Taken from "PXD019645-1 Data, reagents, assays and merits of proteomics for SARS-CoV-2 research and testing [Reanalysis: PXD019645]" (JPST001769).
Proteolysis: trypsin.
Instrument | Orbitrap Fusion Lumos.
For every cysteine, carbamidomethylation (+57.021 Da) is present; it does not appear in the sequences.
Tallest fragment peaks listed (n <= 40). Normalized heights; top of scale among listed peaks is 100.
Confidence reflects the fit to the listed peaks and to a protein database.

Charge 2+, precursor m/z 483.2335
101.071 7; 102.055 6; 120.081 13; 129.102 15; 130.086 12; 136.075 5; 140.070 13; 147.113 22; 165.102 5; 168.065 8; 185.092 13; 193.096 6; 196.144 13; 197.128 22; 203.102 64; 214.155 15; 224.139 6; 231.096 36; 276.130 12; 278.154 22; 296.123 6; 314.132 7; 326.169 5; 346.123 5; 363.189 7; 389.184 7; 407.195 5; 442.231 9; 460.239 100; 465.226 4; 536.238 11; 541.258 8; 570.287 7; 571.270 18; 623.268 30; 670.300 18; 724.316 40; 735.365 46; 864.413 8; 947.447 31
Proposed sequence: TEFQPSEK
Probability correct: 99%
Could also be: n/a
Modified residues: none
Formula: C42H64N10O16
Precursor error: +2.3 ppm
Cleavages seen: 5 of 7
Observed mass: 964.452 Da
Identified fragments:
101.071 7 [Imm-Q]; 102.055 6 [Imm-E]; 120.081 13 [Imm-F]; 129.102 15 [y1-H2O]; 130.086 12 [y1-NH3]; 136.075 5 [n/a]; 140.070 13 [n/a]; 147.113 22 [y1]; 165.102 5 [n/a]; 168.065 8 [n/a]; 185.092 13 [int(PS)]; 193.096 6 [n/a]; 196.144 13 [n/a]; 197.128 22 [n/a]; 203.102 64 [a2]; 214.155 15 [n/a]; 224.139 6 [n/a]; 231.096 36 [b2]; 276.130 12 [n/a]; 278.154 22 [n/a]; 296.123 6 [int(PSE-H2O)]; 314.132 7 [int(PSE)]; 326.169 5 [n/a]; 346.123 5 [n/a]; 363.189 7 [y3]; 389.184 7 [n/a]; 407.195 5 [n/a]; 442.231 9 [y4-H2O]; 460.239 100 [y4]; 465.226 4 [n/a]; 536.238 11 [n/a]; 541.258 8 [n/a]; 570.287 7 [y5-H2O]; 571.270 18 [y5-NH3]; 623.268 30 [n/a]; 670.300 18 [n/a]; 724.316 40 [n/a]; 735.365 46 [y6]; 864.413 8 [y7]; 947.447 31 [n/a]